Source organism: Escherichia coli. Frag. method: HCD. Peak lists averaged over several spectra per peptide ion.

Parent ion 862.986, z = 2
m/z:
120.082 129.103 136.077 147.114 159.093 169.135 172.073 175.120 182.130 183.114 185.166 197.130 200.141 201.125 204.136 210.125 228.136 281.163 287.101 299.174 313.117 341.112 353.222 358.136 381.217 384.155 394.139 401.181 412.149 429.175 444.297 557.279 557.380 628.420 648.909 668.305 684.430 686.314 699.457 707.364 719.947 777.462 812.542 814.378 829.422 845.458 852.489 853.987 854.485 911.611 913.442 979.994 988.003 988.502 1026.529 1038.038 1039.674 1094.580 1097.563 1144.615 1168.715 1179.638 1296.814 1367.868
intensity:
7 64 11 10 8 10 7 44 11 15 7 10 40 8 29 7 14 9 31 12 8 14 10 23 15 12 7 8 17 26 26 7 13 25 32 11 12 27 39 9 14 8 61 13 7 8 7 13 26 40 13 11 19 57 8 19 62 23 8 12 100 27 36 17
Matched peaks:
b2+ 172.073
y1+ 175.120
internal AK 200.141
internal QV 228.136
b3+ 287.101
b4-NH3+ 341.112
b4+ 358.136
a5+ 401.181
b5-NH3+ 412.149
b5+ 429.175
y4+ 444.297
b6+ 557.279
y5+ 557.380
y6+ 628.420
y12++ 648.909
b7-H2O+ 668.305
y13++ 684.430
b7+ 686.314
y7+ 699.457
y14++ 719.947
y15++ 777.462
y8+ 812.542
b8+ 814.378
prec-H2O++ 853.987
prec-NH3++ 854.485
y9+ 911.611
b9+ 913.442
b10+ 1026.529
y10+ 1039.674
b11+ 1097.563
y11+ 1168.715
y12+ 1296.814
Top hit: GNDAAKEQVLAAIGLVR [99%]
Mods: none | Chemical formula: C74H129N23O24 | Explained intensity: 63% | Cleavages seen: 13 of 16